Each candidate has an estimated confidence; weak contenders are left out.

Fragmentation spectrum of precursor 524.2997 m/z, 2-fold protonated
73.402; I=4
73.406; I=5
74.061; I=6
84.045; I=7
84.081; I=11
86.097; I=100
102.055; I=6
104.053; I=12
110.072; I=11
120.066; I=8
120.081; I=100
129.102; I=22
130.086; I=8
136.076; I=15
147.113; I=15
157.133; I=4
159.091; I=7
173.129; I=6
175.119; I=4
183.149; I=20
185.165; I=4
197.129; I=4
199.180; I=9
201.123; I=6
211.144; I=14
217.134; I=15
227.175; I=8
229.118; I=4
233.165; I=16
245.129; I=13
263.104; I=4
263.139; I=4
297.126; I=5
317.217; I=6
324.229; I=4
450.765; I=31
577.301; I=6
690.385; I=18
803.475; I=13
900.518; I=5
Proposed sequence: FPLLMEGLK (99%)
Calculated monoisotopic mass: 1046.5834 Da; Error: +1.3 ppm; Matched intensity: 79%; Cleavages seen: 6 of 8; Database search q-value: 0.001; Measured neutral mass: 1046.585 Da
Peak assignments: y1 +K 147.113, y3 +GL 317.217, y5 +ME 577.301, y6 +L 690.385, y7 +L 803.475, y8 +P 900.518, y8++ 450.765, b2 +FP 245.129, y1-H2O 129.102, y1-NH3 130.086, a2 217.134, PL-CO internal 183.149, LL-CO internal 199.180, PL internal 211.144, LL internal 227.175, PLL internal 324.229, imm. E-H2O 84.045, imm. K-NH3 84.081, imm. L/I 86.097, imm. E 102.055, imm. M 104.053, imm. F 120.081

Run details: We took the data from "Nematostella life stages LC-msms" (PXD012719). Source organism: Nematostella vectensis. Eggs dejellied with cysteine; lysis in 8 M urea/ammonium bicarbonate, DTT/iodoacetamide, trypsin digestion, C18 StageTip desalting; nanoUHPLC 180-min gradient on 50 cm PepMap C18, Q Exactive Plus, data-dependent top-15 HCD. Protein cleavage by trypsin. Peptides were fragmented with HCD.